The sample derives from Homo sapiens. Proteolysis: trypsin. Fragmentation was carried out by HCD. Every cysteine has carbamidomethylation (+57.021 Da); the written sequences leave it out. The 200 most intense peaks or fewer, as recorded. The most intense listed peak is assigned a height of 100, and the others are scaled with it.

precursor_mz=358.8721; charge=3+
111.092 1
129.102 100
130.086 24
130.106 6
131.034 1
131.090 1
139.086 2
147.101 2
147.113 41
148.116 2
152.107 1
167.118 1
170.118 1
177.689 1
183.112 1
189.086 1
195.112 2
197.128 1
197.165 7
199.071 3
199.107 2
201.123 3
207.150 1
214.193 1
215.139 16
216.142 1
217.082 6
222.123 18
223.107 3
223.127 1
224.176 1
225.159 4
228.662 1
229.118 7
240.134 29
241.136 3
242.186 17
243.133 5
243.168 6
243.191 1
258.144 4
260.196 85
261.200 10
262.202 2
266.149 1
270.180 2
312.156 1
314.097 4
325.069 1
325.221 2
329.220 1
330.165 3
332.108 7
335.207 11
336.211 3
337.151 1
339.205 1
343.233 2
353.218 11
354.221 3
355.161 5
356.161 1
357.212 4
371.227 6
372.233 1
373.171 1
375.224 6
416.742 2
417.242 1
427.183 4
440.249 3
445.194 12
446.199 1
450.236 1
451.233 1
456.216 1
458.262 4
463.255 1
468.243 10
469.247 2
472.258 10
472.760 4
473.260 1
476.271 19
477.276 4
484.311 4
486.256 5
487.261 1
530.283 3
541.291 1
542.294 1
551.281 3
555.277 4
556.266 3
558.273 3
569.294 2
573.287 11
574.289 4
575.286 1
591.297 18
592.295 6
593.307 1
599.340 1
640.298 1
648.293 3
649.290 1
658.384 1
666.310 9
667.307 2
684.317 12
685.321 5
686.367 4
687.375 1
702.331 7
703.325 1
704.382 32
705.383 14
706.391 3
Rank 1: LEKLDTDLK 99%
PTMs: none
Molecular formula: C47H83N11O17
Precursor error: -2.2 ppm
Share of listed intensity explained: 78%
Backbone bonds with an ion: 7 of 8
From protein: COP9 signalosome complex subunit 1 (GPS1, Q13098)
Location: 142-150
Residues whose order the peaks leave open: L1-E2
Peak labels:
129.102  y1-H2O
260.196  y2
147.113  y1
704.382  y6
240.134  EK-H2O internal
130.086  y1-NH3
476.271  y4
591.297  y5
242.186  y2-H2O
215.139  a2
705.383  y6 13C
445.194  LDTD internal
353.218  b3-H2O
573.287  y5-H2O
261.200  y2 13C
472.258  y8-H2O++
332.108  DTD internal
229.118  LD internal
371.227  b3
243.168  y2-NH3
592.295  y5 13C
217.082  DT internal
130.106  y1-H2O 13C
375.224  y3
243.133  b2
486.256  EKLD internal
314.097  DTD-H2O internal
574.289  y5-H2O 13C
258.144  EK internal
477.276  y4 13C
686.367  y6-H2O
472.760  y8-H2O++ 13C
357.212  y3-H2O
484.311  b4
458.262  y4-H2O
241.136  EK-H2O internal 13C
201.123  LD-CO internal
354.221  b3-H2O 13C
330.165  LDT internal
706.391  y6 13C2
199.071  DT-H2O internal
148.116  y1 13C
262.202  y2 13C2
416.742  y7++
343.233  a3
487.261  EKLD internal 13C
312.156  LDT-H2O internal
599.340  b5
243.191  y2-H2O 13C
687.375  y6-H2O 13C
446.199  LDTD internal 13C
473.260  y8-H2O++ 13C2
417.242  y7++ 13C
131.090  y1-NH3 13C
372.233  b3 13C
216.142  a2 13C
189.086  DT-CO internal